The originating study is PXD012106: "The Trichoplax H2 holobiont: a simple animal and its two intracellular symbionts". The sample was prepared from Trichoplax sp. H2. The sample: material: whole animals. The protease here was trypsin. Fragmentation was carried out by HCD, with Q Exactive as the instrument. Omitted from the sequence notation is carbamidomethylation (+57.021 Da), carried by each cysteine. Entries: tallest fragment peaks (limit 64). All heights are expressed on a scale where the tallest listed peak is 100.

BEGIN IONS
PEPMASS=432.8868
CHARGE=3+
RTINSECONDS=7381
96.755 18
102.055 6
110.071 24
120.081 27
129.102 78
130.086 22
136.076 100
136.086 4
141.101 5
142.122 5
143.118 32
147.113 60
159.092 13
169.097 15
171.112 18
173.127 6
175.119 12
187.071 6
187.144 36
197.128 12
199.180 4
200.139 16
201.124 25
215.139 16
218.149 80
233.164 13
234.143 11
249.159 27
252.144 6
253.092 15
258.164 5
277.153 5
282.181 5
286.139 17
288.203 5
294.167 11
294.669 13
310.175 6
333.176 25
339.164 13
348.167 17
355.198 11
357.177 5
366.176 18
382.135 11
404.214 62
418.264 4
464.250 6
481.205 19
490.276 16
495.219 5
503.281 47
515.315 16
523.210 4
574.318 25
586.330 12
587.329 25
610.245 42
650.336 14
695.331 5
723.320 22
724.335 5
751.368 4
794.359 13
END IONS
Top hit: DIHDELAVADAK
Probability correct: 99%
Modifications: none
Calculated monoisotopic mass: 1295.6357 Da
Mass error: +2.2 ppm
Cleavages seen: 9 of 11
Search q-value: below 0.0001
Measured neutral mass: 1295.639 Da
Assigned peaks: {"immonium E": 102.055, "immonium H": 110.071, "y1-H2O+": 129.102, "y1-NH3+": 130.086, "internal AV-CO": 143.118, "y1+": 147.113, "internal AV": 171.112, "internal AD": 187.071, "y2-H2O+": 200.139, "a2+": 201.124, "y2+": 218.149, "y5++": 252.144, "internal HD": 253.092, "internal VAD": 286.139, "y3+": 333.176, "b3-H2O+": 348.167, "internal AVAD": 357.177, "b3+": 366.176, "internal HDE": 382.135, "y4+": 404.214, "b4+": 481.205, "internal IHDE": 495.219, "y5+": 503.281, "y6+": 574.318, "b5+": 610.245, "b7+": 794.359}